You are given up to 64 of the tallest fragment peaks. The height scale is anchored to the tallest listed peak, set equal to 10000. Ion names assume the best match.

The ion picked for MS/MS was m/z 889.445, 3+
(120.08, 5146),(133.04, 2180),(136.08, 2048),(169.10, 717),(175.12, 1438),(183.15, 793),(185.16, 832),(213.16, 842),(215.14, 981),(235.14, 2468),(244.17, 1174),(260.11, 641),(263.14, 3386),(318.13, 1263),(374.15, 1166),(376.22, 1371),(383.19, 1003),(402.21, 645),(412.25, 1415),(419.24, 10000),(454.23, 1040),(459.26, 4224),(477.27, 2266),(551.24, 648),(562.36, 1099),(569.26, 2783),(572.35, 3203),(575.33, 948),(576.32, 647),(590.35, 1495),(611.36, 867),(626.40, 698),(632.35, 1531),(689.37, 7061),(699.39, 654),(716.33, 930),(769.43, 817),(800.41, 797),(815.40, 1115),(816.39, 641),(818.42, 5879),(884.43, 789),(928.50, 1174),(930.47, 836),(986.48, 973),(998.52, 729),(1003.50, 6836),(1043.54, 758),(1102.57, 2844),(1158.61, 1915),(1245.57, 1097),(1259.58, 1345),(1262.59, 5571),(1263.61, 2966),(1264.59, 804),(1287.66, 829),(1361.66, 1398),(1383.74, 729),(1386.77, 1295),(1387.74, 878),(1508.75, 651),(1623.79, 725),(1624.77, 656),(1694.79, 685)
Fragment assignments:
175.12	y1
419.24	y3
575.33	y5
632.35	y6
689.37	y7
818.42	y8
1003.50	y10
1102.57	y11
1262.59	y12
1361.66	y13
1508.75	y14
1623.79	y15
1694.79	y16
263.14	b2
376.22	b3
477.27	b4
590.35	b5
1158.61	b11
402.21	y3-NH3
800.41	y8-H2O
986.48	y10-NH3
1245.57	y12-NH3
459.26	b4-H2O
572.35	b5-H2O
1287.66	b12-H2O
235.14	a2
562.36	a5
169.10	internal-PA
185.16	internal-VL-CO
213.16	internal-VL
215.14	internal-LT
260.11	internal-VC(cam)
374.15	internal-C(cam)VN
383.19	internal-PADV
454.23	internal-PADVA
569.26	internal-PADVAD
120.08	imm(F)
133.04	imm(C(cam))
136.08	imm(Y)
Match: YVLTLPADVADFVC(cam)VNAEGGGVPFR - 99%
Modifications: carbamidomethylation on C14
Molecular formula: C121H184N30O36S
Calculated mass: 2665.3210 Da
Share of listed intensity explained: 79%
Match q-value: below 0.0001
Observed mass: 2665.313 Da
Order not shown by the fragments: Y1-V2, P6-V9, N16-A17, G21-V22, P23-F24

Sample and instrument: The enzyme used for digestion was trypsin. Recorded with HCD fragmentation (instrument: Orbitrap Exploris 480).